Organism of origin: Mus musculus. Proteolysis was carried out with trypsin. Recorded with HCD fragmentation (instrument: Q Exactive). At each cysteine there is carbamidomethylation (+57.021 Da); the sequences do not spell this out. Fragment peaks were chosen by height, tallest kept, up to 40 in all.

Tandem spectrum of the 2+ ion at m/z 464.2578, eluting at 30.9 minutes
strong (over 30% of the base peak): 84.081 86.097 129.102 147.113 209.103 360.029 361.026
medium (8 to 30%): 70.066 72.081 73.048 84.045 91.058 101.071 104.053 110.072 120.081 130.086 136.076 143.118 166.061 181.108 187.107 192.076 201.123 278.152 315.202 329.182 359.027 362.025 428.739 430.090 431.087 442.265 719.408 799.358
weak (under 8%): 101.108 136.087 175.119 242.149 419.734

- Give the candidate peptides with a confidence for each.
  AHSIQIMK
Estimated confidence: 0.98

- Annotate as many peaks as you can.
  K-17 immonium 84.081; y1-18 129.102; b2 209.103; L/I immonium 86.097; y1 147.113; H immonium 110.072; y1-17 130.086; M immonium 104.053; y7(2+) 428.739; a2 181.108; y6 719.408; Q-17 immonium 84.045; int(SIQ) 329.182; Q immonium 101.071; y2 278.152; int(SIQI) 442.265; K immonium 101.108; y7-18(2+) 419.734

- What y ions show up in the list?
  y1, y2, y6 and y7.

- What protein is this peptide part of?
  Large ribosomal subunit protein eL20 (Rpl18a, P62717), residues 121 to 128.

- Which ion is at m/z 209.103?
  The annotation at m/z 209.103 is b2, which stands for the first 2 residues (AH), charge 1+.